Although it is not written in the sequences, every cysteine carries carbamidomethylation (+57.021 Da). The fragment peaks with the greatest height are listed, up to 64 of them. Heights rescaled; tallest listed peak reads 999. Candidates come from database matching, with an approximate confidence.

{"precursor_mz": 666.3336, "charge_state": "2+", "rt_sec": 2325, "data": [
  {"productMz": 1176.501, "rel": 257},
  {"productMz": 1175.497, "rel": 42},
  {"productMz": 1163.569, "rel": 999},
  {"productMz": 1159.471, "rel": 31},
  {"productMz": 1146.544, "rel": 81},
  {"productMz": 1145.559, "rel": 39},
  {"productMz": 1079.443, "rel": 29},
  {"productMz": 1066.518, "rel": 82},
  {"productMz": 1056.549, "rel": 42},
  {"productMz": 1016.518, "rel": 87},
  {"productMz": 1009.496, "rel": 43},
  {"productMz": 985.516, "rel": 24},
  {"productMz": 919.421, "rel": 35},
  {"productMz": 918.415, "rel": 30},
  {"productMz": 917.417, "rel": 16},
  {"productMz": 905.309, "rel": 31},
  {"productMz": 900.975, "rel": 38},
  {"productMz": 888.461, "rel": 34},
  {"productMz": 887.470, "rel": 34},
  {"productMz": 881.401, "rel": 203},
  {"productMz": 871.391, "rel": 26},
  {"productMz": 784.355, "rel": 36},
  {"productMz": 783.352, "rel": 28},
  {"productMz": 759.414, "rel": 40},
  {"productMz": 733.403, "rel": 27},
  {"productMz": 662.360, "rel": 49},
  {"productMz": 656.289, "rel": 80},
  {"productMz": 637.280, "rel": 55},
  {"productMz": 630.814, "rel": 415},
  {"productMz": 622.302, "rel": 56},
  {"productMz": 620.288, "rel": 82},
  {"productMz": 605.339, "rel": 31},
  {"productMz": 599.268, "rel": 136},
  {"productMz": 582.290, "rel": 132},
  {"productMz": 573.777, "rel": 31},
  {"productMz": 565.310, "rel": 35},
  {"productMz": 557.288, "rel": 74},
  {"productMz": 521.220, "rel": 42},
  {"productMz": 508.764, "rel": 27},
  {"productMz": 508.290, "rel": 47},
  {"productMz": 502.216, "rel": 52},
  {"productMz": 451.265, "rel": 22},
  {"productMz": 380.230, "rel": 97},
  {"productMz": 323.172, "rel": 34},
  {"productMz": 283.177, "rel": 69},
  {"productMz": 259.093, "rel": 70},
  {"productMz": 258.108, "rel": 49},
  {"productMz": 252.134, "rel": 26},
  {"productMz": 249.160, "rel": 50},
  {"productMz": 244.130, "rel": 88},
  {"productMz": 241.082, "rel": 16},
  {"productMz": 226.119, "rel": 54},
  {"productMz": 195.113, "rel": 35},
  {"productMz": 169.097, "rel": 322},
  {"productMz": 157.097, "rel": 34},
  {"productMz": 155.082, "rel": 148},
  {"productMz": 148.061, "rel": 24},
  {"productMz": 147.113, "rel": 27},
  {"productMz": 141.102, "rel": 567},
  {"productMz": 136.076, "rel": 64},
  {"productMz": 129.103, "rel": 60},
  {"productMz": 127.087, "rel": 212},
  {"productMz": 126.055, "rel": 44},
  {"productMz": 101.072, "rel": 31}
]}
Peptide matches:
- APPGKPQGPPQ(deam)QE, 98%
Modified residues: deamidation on Q11; Monoisotopic mass: 1330.6517 Da; Error: +0.7 ppm; Residues whose order the peaks leave open: P10-Q11
Peak annotations:
101.072  imm. Q
127.087  internal PG-CO
141.102  a2
148.061  y1
155.082  internal PG
169.097  b2
195.113  internal PP
226.119  internal PQ
252.134  internal PPG
258.108  y2-H2O
259.093  y2-NH3
283.177  internal PGK
323.172  b4
380.230  internal PPGK
451.265  b5
502.216  y4
508.290  internal PGKPQ
565.310  internal PGKPQG
573.777  y11-NH3++
582.290  y11++
599.268  y5
605.339  internal PPGKPQ
622.302  y12-NH3++
630.814  y12++
656.289  y6
733.403  b8
784.355  y7
881.401  y8
1009.496  y9
1056.549  b11
1066.518  y10
1145.559  y11-H2O
1146.544  y11-NH3
1163.569  y11

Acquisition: Derived from Homo sapiens. Sample conditions: material: stimulated saliva; extract: LysC and trypsin digest; method: nano-LC C18 reversed phase, Q Exactive HF, top12 DDA HCD. The experiment used HCD for fragmentation.